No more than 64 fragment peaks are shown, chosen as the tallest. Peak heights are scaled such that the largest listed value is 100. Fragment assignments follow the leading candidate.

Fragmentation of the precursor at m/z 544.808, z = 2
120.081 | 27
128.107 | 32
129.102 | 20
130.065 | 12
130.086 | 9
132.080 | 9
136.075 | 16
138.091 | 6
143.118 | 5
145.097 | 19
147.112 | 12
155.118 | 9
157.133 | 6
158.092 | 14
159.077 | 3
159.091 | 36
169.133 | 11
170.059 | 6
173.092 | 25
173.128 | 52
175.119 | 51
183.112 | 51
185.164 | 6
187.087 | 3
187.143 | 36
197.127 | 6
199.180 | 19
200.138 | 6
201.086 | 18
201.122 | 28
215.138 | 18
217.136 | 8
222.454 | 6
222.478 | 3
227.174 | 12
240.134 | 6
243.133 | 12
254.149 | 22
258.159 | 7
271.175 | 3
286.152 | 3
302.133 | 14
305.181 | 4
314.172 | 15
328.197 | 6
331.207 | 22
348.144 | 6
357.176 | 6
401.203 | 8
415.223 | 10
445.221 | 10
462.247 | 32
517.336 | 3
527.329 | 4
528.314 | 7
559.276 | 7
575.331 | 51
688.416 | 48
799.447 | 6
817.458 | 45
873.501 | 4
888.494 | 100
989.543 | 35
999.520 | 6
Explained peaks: 175.119: y(1); 331.207: y(3); 462.247: y(4); 575.331: y(5); 688.416: y(6); 817.458: y(7); 888.494: y(8); 989.543: y(9); 201.122: b(2); 401.203: b(4); 158.092: y(1)-NH3; 445.221: y(4)-NH3; 799.447: y(7)-H2O; 183.112: b(2)-H2O; 254.149: b(3)-H2O; 173.128: a(2); 145.097: internal TA-CO; 173.092: internal TA; 199.180: internal LL-CO; 201.086: internal AE; 215.138: internal EL-CO; 227.174: internal LL; 243.133: internal EL; 302.133: internal TAE; 314.172: internal AEL
Top hit: VTAELLMGVR (99%)
PTMs: none
Chemical formula: C47H85N13O14S
Calculated monoisotopic mass: 1087.6060 Da
Share of listed intensity explained: 66%
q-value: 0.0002

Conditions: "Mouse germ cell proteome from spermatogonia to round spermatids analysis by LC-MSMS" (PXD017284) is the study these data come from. Sample: Mus musculus. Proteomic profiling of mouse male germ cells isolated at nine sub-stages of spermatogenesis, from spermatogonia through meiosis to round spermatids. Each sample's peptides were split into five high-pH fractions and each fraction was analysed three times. Lysis in urea/thiourea/SDS buffer, DTT reduction, IAM alkylation, trypsin digestion; high-pH reversed-phase fractionation into five fractions; Ultimate 3000 nanoLC with Q Exactive HF data-dependent MS/MS. Proteolysis: trypsin. Acquisition: HCD on Q Exactive HF.